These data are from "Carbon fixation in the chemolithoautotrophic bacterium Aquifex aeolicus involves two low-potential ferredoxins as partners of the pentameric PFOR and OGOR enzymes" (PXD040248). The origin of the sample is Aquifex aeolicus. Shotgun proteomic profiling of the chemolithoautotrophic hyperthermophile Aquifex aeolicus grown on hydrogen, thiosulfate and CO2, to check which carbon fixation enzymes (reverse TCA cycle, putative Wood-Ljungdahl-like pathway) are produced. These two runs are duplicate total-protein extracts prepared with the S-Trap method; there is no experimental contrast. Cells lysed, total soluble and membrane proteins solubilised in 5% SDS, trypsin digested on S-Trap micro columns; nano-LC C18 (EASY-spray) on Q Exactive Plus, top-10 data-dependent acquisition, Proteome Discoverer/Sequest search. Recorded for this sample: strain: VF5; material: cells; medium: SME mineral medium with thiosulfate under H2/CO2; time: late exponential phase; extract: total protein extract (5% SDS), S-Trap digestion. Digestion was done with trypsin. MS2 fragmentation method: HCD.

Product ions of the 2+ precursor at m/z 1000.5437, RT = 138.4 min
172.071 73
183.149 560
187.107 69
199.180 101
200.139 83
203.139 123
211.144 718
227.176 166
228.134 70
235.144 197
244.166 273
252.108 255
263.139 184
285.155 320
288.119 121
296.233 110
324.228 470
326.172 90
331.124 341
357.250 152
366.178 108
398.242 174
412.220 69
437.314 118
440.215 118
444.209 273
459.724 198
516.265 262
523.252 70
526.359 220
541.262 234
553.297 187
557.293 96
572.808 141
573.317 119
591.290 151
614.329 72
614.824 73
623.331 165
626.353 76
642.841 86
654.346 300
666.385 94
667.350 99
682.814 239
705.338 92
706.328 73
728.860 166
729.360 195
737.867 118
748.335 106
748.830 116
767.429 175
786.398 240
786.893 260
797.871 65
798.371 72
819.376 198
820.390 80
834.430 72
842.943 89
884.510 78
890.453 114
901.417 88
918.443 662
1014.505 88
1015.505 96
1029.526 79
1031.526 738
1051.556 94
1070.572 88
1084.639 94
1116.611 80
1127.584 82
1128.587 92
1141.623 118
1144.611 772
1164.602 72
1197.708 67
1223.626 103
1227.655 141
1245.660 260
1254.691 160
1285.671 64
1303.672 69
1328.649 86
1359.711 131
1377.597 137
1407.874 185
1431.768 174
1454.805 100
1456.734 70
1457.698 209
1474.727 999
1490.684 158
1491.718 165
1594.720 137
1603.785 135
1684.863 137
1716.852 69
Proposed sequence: NHPEINNVLLTGGDPLILA 99%
Modified residues: none | Formula: C89H146N24O28 | Calculated monoisotopic mass: 1999.0738 Da | Precursor error: -0.5 ppm | Share of listed intensity explained: 60% | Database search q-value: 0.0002 | Order taken from the database: N1-H2, P3-I5, L18-A19
Fragment assignments: 203.139 (y2); 526.359 (y5); 252.108 (b2); 591.290 (b5); 705.338 (b6); 819.376 (b7); 918.443 (b8); 1031.526 (b9); 516.265 (b9^2); 1144.611 (b10); 572.808 (b10^2); 1245.660 (b11); 623.331 (b11^2); 1359.711 (b13); 1474.727 (b14); 737.867 (b14^2); 786.398 (b15^2); 1684.863 (b16); 842.943 (b16^2); 901.417 (b8-NH3); 1014.505 (b9-NH3); 1127.584 (b10-NH3); 1227.655 (b11-H2O); 614.329 (b11-H2O^2); 614.824 (b11-NH3^2); 642.841 (b12-H2O^2); 1456.734 (b14-H2O); 1457.698 (b14-NH3); 728.860 (b14-H2O^2); 729.360 (b14-NH3^2); 834.430 (b16-NH3^2); 890.453 (a8); 1116.611 (a10); 183.149 (int. PL-CO); 199.180 (int. LL-CO); 200.139 (int. IN-CO); 211.144 (int. PL); 227.176 (int. LL); 228.134 (int. IN); 324.228 (int. PLI); 326.172 (int. DPL); 331.124 (int. TGGD); 437.314 (int. PLIL); 786.893 (b15^2 M+1); 1015.505 (b9-NH3 M+1); 1128.587 (b10-NH3 M+1)